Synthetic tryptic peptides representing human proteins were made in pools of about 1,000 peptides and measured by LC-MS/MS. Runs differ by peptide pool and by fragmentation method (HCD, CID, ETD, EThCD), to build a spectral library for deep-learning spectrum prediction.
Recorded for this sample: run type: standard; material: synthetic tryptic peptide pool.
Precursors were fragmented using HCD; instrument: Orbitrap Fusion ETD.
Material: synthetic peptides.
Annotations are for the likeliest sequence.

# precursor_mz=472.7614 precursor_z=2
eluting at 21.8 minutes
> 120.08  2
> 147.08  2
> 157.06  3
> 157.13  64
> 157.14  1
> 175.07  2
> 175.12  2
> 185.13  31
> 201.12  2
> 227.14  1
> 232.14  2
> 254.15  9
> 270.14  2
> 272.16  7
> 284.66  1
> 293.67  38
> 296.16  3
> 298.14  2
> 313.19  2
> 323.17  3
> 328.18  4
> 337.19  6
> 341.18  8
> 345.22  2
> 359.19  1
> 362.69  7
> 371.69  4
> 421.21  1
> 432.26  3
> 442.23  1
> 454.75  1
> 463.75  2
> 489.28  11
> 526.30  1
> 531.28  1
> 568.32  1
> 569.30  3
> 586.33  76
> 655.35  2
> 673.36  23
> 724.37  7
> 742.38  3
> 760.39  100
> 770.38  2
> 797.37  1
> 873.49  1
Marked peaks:
- y1, 175.12
- y2, 232.14
- y3, 345.22
- y4, 432.26
- y5, 489.28
- y6, 586.33
- y6++, 293.67
- y7, 673.36
- y7++, 337.19
- y8, 760.39
- y9, 873.49
- b2, 185.13
- b3, 272.16
- b4, 359.19
- y6-H2O, 568.32
- y6-NH3, 569.30
- y6-H2O++, 284.66
- y7-H2O, 655.35
- y7-H2O++, 328.18
- y8-H2O, 742.38
- y8-H2O++, 371.69
- b3-H2O, 254.15
- b4-H2O, 341.18
- a2, 157.13
- prec-H2O++, 463.75
- SS-CO internal, 147.08
- SS-H2O internal, 157.06
- SS internal, 175.07
- LS internal, 201.12
Proposed peptides:
* ALSSPGSLGR, 99%
Calculated monoisotopic mass: 943.5087 Da
Intensity explained: 91%
Measured neutral mass: 943.508 Da